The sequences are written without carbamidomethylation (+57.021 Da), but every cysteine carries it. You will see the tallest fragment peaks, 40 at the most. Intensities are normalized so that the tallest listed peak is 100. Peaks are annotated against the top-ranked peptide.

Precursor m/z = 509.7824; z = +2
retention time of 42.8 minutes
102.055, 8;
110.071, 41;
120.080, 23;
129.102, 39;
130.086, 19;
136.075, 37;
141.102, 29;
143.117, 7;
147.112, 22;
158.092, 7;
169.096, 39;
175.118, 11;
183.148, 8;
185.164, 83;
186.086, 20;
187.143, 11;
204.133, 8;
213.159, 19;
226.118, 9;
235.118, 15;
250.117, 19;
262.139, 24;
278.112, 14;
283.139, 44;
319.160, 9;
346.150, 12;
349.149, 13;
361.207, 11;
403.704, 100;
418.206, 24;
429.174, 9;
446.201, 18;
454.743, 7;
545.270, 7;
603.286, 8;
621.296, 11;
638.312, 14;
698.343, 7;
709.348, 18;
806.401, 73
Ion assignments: 147.112 is y1+; 262.139 is y2+; 361.207 is y3+; 638.312 is y5+; 709.348 is y6+; 806.401 is y7+; 403.704 is y7++; 213.159 is b2+; 129.102 is y1-H2O+; 130.086 is y1-NH3+; 185.164 is a2+; 141.102 is int PA-CO; 158.092 is int AN-CO; 169.096 is int PA; 186.086 is int AN; 250.117 is int NY-CO; 278.112 is int NY; 283.139 is int PAN; 349.149 is int ANY; 446.201 is int PANY; 545.270 is int PANYV; 136.075 is immonium Y
Assignment: IVPANYVDK - 99%
Modified residues: none | Precursor mass error: +0.7 ppm | Explained intensity: 75% | Taxon: Brugia malayi | Specificity: one end was not made by the enzyme | Order not shown by the fragments: I1-V2, N5-Y6

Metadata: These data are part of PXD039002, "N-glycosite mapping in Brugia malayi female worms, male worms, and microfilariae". Organism of origin: Brugia malayi. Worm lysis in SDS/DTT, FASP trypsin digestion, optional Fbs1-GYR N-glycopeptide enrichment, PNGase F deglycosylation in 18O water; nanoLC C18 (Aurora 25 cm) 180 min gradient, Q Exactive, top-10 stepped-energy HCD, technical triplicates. Recorded for this sample: material: microfilariae; time: microfilariae; treatment: PNGase F deglycosylation in 18O water; extract: total tryptic peptides (no enrichment). Digested with trypsin. Setup: Q Exactive, HCD.